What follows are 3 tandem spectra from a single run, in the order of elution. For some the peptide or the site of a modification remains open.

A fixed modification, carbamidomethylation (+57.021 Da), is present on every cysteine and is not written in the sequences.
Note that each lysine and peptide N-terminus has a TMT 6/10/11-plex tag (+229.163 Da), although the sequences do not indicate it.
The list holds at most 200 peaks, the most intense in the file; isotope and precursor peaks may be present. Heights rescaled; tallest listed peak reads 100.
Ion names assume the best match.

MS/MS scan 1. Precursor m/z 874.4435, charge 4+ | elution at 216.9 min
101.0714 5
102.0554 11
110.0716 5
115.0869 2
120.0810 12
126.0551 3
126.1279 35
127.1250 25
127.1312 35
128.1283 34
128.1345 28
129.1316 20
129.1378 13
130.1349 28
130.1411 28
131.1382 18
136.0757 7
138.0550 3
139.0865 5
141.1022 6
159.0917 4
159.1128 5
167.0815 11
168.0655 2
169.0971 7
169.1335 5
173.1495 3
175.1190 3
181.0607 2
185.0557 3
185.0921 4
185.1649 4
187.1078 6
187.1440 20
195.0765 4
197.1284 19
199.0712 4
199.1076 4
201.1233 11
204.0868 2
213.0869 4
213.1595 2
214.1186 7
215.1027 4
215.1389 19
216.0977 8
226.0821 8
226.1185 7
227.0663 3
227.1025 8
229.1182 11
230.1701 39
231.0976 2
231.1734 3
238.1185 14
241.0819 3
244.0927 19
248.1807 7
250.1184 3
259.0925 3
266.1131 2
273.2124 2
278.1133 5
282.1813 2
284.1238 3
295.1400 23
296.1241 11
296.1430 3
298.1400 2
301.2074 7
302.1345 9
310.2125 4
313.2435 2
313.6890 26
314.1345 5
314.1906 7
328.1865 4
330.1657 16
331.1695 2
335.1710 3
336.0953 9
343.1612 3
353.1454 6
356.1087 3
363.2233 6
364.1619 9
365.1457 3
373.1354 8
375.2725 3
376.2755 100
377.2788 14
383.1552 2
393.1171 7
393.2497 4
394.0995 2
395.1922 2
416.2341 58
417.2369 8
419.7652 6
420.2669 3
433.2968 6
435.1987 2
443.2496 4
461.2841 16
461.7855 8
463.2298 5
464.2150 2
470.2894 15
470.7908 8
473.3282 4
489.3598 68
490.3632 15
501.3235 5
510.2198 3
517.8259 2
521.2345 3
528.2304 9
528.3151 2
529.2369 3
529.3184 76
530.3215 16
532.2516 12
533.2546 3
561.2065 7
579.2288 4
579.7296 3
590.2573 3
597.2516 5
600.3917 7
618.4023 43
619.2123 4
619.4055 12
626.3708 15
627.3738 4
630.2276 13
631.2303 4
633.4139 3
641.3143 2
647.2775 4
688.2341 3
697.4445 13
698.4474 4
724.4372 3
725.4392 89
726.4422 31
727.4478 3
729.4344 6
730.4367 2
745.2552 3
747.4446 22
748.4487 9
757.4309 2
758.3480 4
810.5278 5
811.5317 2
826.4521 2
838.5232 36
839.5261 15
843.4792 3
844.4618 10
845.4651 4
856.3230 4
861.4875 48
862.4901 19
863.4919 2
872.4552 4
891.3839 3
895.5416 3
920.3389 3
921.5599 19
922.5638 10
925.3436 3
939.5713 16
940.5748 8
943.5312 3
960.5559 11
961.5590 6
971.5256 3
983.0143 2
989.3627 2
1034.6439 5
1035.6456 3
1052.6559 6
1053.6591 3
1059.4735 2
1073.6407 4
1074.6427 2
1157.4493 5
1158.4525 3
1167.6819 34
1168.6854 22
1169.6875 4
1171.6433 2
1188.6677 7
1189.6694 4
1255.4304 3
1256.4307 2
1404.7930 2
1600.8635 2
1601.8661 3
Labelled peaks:
376.2755 → y1+
725.4392 → b5+
529.3184 → b3+
489.3598 → y2+
416.2341 → b2+
861.4875 → y5+
618.4023 → y3+
230.1701 → cleaved tag
838.5232 → b6+
126.1279 → reporter
127.1312 → reporter
128.1283 → reporter
1167.6819 → b9+
726.4422 → b5+ iso1
130.1411 → reporter
128.1345 → reporter
130.1349 → reporter
127.1250 → reporter
1168.6854 → b9+ iso1
747.4446 → y4+
129.1316 → reporter
187.1440 → int(IT-CO)
197.1284 → int(PV)
921.5599 → b7-H2O+
244.0927 → int(NE)
215.1389 → int(IT)
862.4901 → y5+ iso1
131.1382 → reporter
530.3215 → b3+ iso1
939.5713 → b7+
330.1657 → int(TID)
490.3632 → y2+ iso1
626.3708 → b4+
839.5261 → b6+ iso1
377.2788 → y1+ iso1
697.4445 → a5+
129.1378 → reporter
619.4055 → y3+ iso1
296.1241 → int(PES-H2O)
960.5559 → y6+
102.0554 → imm(E)
201.1233 → int(DL-CO)
229.1182 → int(DL)
922.5638 → b7-H2O+ iso1
844.4618 → y5-NH3+
302.1345 → int(SVD)
528.2304 → int(PESVD)
336.0953 → int(PAS(ph))
748.4487 → y4+ iso1
417.2369 → b2+ iso1
373.1354 → int(NEE)
226.0821 → int(NE-H2O)
940.5748 → b7+ iso1
216.0977 → int(NE-CO)
227.1025 → int(PE)
226.1185 → int(PQ)
393.1171 → int(S(ph)PQ)
1188.6677 → y8+
600.3917 → y3-H2O+
301.2074 → b1+
214.1186 → int(VN)
561.2065 → int(PAS(ph)PQ)
169.0971 → int(PA)
187.1078 → int(SV)
1052.6559 → b8+
141.1022 → int(PA-CO)
729.4344 → y4-H2O+
961.5590 → y6+ iso1
1034.6439 → b8-H2O+
501.3235 → a3+
101.0714 → imm(Q)
169.1335 → int(PV-CO)
810.5278 → a6+
159.1128 → int(SV-CO)
314.1345 → int(PES)
215.1027 → int(VD)
199.1076 → int(PE-CO)
213.0869 → int(DP)
1189.6694 → y8+ iso1
185.0921 → int(DP-CO)
627.3738 → b4+ iso1
185.1649 → int(VI-CO)
698.4474 → a5+ iso1
619.2123 → int(PQS(ph)PE)
1169.6875 → b9+ iso2
1073.6407 → y7+
443.2496 → int(ITID)
845.4651 → y5-NH3+ iso1
310.2125 → int(LPV)
328.1865 → int(VDL)
943.5312 → y6-NH3+
259.0925 → int(EE)
241.0819 → int(EE-H2O)
1053.6591 → b8+ iso1
1601.8661 → y12+ iso1
231.1734 → cleaved tag iso1
343.1612 → int(VNE)
1035.6456 → b8-H2O+ iso1
727.4478 → b5+ iso2
284.1238 → int(DPA)
529.2369 → int(PESVD) iso1
843.4792 → y5-H2O+
273.2124 → a1+
641.3143 → int(PESVDL)
1074.6427 → y7+ iso1
863.4919 → y5+ iso2
528.3151 → y7-H2O++
1600.8635 → y12+
394.0995 → int(S(ph)PE)
231.0976 → int(EE-CO)
1404.7930 → b12-H3PO4+
811.5317 → a6+ iso1
1171.6433 → y8-NH3+
730.4367 → y4-H2O+ iso1
213.1595 → int(VI)
331.1695 → int(TID) iso1
Putative IDs:
1. ADLPVITIDPAS(ph)PQS(ph)PESVDLVNEELK (leaning, 80%)
2. ADLPVITIDPAS(ph)PQSPES(ph)VDLVNEELK (doubtful, 10%)
3. ADLPVITIDPASPQS(ph)PES(ph)VDLVNEELK (doubtful, 5%)
Too few site-determining ions to place the modification firmly.

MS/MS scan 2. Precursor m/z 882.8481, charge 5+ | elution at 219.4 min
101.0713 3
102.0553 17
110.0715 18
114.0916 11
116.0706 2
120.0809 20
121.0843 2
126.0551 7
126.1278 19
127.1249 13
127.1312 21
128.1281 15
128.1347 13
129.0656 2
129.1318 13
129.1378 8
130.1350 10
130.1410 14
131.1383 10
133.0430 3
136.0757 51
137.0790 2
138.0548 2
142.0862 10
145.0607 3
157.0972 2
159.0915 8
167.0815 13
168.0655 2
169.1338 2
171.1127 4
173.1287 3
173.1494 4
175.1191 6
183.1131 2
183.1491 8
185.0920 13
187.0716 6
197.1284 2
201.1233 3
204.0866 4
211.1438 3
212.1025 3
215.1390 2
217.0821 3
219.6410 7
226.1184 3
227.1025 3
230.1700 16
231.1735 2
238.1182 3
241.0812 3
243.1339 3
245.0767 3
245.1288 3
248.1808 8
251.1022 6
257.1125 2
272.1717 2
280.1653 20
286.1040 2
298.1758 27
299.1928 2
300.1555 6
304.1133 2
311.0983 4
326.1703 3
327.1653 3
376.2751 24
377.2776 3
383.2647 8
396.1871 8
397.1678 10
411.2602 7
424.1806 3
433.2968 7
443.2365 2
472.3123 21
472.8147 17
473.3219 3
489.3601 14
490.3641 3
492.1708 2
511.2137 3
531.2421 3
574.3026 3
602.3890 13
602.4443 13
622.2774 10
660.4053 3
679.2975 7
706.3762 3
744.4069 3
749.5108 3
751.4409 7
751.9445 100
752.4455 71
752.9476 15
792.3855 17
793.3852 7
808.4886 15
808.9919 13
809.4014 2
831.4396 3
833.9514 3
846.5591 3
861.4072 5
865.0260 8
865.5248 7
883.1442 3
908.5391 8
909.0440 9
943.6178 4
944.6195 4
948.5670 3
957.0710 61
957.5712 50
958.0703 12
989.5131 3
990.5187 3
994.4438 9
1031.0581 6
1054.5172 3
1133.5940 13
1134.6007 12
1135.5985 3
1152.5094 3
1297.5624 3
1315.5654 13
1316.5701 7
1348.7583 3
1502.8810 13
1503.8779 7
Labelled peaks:
751.9445 → y9++
752.4455 → y9++ iso1
957.0710 → y13++
136.0757 → imm(Y)
957.5712 → y13++ iso1
298.1758 → int(IPS)
376.2751 → y1+
127.1312 → reporter
280.1653 → int(IPS-H2O)
126.1278 → reporter
792.3855 → b5+
102.0553 → imm(E)
230.1700 → cleaved tag
808.4886 → y10++
128.1281 → reporter
752.9476 → y9++ iso2
489.3601 → y2+
130.1410 → reporter
128.1347 → reporter
1315.5654 → b10+
602.4443 → y3+
185.0920 → int(PS)
602.3890 → y6++
167.0815 → int(PS-H2O)
808.9919 → y10++ iso1
1502.8810 → y9+
127.1249 → reporter
129.1318 → reporter
958.0703 → y13++ iso2
131.1383 → reporter
130.1350 → reporter
622.2774 → b3+
397.1678 → b1+
994.4438 → b7+
909.0440 → y12++ iso1
183.1491 → int(IP-CO)
865.0260 → y11++
129.1378 → reporter
908.5391 → y12++
1316.5701 → b10+ iso1
865.5248 → y11++ iso1
411.2602 → int(IPSL)
1503.8779 → y9+ iso1
679.2975 → b4+
793.3852 → b5+ iso1
251.1022 → int(YS)
187.0716 → int(GE)
300.1555 → int(LGE)
861.4072 → b6-H2O+
171.1127 → int(GL)
101.0713 → imm(Q)
1297.5624 → b10-H2O+
377.2776 → y1+ iso1
173.1287 → int(LS-CO)
245.0767 → int(DE)
145.0607 → int(SG)
217.0821 → int(DT)
211.1438 → int(IP)
201.1233 → int(LS)
226.1184 → int(PQ)
490.3641 → y2+ iso1
1152.5094 → b9+
243.1339 → int(EI)
948.5670 → y13-NH3++
304.1133 → int(SDT)
157.0972 → int(PS-CO)
183.1131 → int(LS-H2O)
286.1040 → int(SDT-H2O)
137.0790 → imm(Y) iso1
215.1390 → int(EI-CO)
231.1735 → cleaved tag iso1
Putative IDs:
1. S(ph)PQGLSDTGYSS(ph)DGISGSLGEIPSLIPSDEKDLLK (doubtful, 20%)
2. S(ph)PQGLSDTGYSSDGIS(ph)GSLGEIPSLIPSDEKDLLK (doubtful, 20%)
3. S(ph)PQGLSDTGYSSDGISGS(ph)LGEIPSLIPSDEKDLLK (doubtful, 15%)
4. S(ph)PQGLSDTGYS(ph)SDGISGSLGEIPSLIPSDEKDLLK (doubtful, 15%)
Too few site-determining ions to place the modification firmly.

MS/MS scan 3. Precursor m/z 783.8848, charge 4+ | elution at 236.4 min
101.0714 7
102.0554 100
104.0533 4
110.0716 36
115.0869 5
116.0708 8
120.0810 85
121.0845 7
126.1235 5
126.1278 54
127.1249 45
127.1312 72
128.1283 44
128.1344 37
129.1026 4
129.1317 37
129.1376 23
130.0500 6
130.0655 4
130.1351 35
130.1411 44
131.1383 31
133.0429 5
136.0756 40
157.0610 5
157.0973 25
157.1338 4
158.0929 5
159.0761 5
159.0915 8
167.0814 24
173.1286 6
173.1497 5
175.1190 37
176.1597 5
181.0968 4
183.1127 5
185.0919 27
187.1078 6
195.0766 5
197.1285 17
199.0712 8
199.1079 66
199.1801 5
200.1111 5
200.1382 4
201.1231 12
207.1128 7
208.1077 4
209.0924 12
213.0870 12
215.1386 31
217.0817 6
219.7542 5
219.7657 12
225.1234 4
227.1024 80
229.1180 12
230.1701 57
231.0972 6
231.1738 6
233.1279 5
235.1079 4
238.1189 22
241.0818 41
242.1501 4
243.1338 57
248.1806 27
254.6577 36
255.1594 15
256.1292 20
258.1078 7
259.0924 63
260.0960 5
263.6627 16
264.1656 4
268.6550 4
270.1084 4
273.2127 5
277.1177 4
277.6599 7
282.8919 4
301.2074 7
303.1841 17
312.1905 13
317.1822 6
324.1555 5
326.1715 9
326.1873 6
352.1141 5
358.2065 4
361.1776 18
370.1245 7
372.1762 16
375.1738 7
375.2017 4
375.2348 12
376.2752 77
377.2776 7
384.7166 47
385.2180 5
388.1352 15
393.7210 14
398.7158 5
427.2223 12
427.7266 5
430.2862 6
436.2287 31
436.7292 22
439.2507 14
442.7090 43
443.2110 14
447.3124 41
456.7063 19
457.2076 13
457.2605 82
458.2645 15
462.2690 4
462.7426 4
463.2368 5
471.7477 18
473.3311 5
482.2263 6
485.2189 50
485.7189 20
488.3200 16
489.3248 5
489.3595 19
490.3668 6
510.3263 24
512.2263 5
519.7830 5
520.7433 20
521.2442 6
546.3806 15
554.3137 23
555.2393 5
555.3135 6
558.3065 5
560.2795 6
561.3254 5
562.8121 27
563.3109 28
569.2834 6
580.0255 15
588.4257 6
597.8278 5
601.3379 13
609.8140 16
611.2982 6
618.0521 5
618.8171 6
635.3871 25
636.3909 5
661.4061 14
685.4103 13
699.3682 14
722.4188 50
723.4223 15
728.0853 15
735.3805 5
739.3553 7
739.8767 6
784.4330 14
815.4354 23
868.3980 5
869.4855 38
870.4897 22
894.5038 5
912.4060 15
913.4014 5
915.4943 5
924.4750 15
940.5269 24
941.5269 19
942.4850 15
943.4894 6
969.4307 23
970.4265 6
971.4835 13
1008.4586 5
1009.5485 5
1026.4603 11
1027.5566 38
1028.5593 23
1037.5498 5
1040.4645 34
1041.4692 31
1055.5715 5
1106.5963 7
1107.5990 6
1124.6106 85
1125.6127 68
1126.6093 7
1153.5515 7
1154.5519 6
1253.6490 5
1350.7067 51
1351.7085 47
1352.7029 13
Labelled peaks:
102.0554 → imm(E)
1124.6106 → y10+
120.0810 → imm(F)
457.2605 → b3-H3PO4+
127.1312 → reporter
1125.6127 → y10+ iso1
230.1701 → cleaved tag
126.1278 → reporter
1350.7067 → y12+
722.4188 → y6+
1351.7085 → y12+ iso1
127.1249 → reporter
130.1411 → reporter
128.1283 → reporter
136.0756 → imm(Y)
1027.5566 → y9+
869.4855 → y7+
129.1317 → reporter
128.1344 → reporter
175.1190 → y1+
130.1351 → reporter
1040.4645 → b8+
131.1383 → reporter
1041.4692 → b8+ iso1
563.3109 → y10++ iso1
562.8121 → y10++
635.3871 → y5+
940.5269 → y8+
1028.5593 → y9+ iso1
129.1376 → reporter
554.3137 → b4-H3PO4+
969.4307 → b7+
238.1189 → int(PSA-H2O)
870.4897 → y7+ iso1
256.1292 → int(PSA)
941.5269 → y8+ iso1
488.3200 → y4+
372.1762 → int(LEE)
388.1352 → int(EEE)
912.4060 → b6+
723.4223 → y6+ iso1
942.4850 → b8-H3PO4+
458.2645 → b3-H3PO4+ iso1
443.2110 → int(ALEE)
1352.7029 → y12+ iso2
375.2348 → y3+
1106.5963 → y10-H2O+
121.0845 → imm(F) iso1
1153.5515 → b9+
370.1245 → int(EEE-H2O)
1126.6093 → y10+ iso2
301.2074 → b1+
555.3135 → b4-H3PO4+ iso1
618.8171 → y11-NH3++
1154.5519 → b9+ iso1
943.4894 → b8-H3PO4+ iso1
970.4265 → b7+ iso1
231.1738 → cleaved tag iso1
482.2263 → int(PEPSA)
1107.5990 → y10-H2O+ iso1
158.0929 → y1-NH3+
555.2393 → b3+
1055.5715 → b9-H3PO4+
913.4014 → b6+ iso1
324.1555 → int(PEP)
126.1235 → reporter
1253.6490 → y11+
1009.5485 → y9-H2O+
273.2127 → a1+
636.3909 → y5+ iso1
489.3248 → y4+ iso1
358.2065 → y3-NH3+
242.1501 → int(GAL)
Putative IDs:
1. ASS(ph)PPYGALEEELEPEPSAFSFLSLR (leaning, 75%)
2. AS(ph)SPPYGALEEELEPEPSAFSFLSLR (doubtful, 25%)
Too few site-determining ions to place the modification firmly.

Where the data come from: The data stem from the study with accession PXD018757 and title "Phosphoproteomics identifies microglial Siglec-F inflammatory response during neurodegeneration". The sample was taken from Mus musculus. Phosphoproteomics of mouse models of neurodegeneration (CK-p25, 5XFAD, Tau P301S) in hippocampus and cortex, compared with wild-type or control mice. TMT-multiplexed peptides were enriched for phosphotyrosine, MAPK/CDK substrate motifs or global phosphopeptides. The sample: method: TMT labelled, phosphopeptide enrichment, LC-MS/MS. Digestion was done with trypsin. Precursors were fragmented using HCD.